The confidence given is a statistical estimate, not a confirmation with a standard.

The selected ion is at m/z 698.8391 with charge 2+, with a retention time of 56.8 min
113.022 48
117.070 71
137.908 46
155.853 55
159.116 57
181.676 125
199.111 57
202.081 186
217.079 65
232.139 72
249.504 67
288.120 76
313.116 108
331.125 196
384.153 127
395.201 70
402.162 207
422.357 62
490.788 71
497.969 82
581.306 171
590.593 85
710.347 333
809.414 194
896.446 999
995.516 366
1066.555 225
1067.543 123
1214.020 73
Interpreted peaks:
m/z 232.139: y2
m/z 395.201: y3
m/z 581.306: y5
m/z 710.347: y6
m/z 809.414: y7
m/z 896.446: y8
m/z 995.516: y9
m/z 1066.555: y10
m/z 202.081: b2
m/z 331.125: b3
m/z 402.162: b4
m/z 313.116: b3-H2O
m/z 384.153: b4-H2O
m/z 288.120: SEA internal
Leading candidate: NSEAVSVESVYGR - 0.99
Molecular formula: C58H93N17O23 | Matched intensity: 75% | Bond coverage: 9 of 12 | Neutral mass: 1395.664 Da | Residues whose order the peaks leave open: N1-S2, S9-V10, G12-R13

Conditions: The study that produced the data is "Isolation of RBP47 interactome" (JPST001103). Taxonomy: Arabidopsis thaliana. The study asks whether the stress granule protein TSN acts as a scaffold for stress granule composition in Arabidopsis. GFP-RBP47 protein complexes were immunoprecipitated from leaves of wild-type and tsn1 tsn2 double knockout plants under normal (23°C) or heat stress (39°C, 60 min) conditions. Free-GFP plants were the control, with two biological replicates. Sample details: material: leaf; extract: anti-GFP immunoprecipitate, on-bead tryptic digest. Digestion of the proteins employed trypsin. Measured on LTQ Orbitrap.